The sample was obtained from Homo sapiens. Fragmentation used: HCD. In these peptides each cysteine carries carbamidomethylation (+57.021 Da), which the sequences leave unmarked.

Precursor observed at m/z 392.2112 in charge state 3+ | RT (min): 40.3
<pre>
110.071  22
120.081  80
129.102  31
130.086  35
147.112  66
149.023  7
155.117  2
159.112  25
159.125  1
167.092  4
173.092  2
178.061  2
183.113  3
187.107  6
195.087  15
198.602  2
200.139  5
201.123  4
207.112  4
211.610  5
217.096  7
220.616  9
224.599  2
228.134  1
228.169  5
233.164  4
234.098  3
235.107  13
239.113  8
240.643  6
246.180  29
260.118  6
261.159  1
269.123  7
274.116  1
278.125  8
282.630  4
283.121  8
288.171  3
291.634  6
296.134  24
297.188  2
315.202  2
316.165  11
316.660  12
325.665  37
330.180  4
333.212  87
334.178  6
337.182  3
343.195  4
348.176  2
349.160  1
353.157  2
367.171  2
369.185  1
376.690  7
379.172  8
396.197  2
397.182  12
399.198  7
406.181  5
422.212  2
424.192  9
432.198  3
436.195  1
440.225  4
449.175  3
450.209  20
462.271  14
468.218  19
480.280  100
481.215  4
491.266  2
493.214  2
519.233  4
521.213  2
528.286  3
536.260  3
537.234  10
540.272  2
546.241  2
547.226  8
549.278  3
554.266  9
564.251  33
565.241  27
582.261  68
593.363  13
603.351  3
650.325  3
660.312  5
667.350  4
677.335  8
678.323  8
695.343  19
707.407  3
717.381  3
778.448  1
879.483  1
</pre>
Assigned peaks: H immonium 110.071, F immonium 120.081, y1-H2O 129.102, y1-NH3 130.086, y1 147.112, internal-SV-CO 159.112, internal-GH-CO 167.092, internal-TA 173.092, internal-SV 187.107, internal-GH 195.087, internal-NI-CO 200.139, internal-FS-CO 207.112, internal-FS-H2O 217.096, internal-NI 228.134, y2-H2O 228.169, internal-IF-CO 233.164, internal-FS 235.107, internal-HT 239.113, y4++ 240.643, y2 246.180, internal-IF 261.159, b3-H2O 278.125, b6-H2O++ 282.630, b6-NH3++ 283.121, b6++ 291.634, b3 296.134, y5++ 297.188, y3-H2O 315.202, y3 333.212, b7++ 348.176, internal-GHTA 367.171, a4 369.185, b4-H2O 379.172, b4 397.182, internal-HTAN 424.192, a5 440.225, b5-H2O 450.209, y4-H2O 462.271, b5 468.218, y4 480.280, y10-H2O++ 528.286, a6 554.266, b6-H2O 564.251, b6 582.261, y5 593.363, a7 667.350, b7-H2O 677.335, b7-NH3 678.323, b7 695.343, y6 707.407, y7 778.448, y8 879.483
Putative IDs:
1. TGHTANIFSVK [0.99]
PTMs: none | Calculated mass: 1173.6142 Da | Mass error: -2.1 ppm | Explained intensity: 78% | Cleavages seen: 8 of 10 | Protein: WD and tetratricopeptide repeats protein 1 (WDTC1, Q8N5D0) | Residues: 87-97 | Protein's organism: Homo sapiens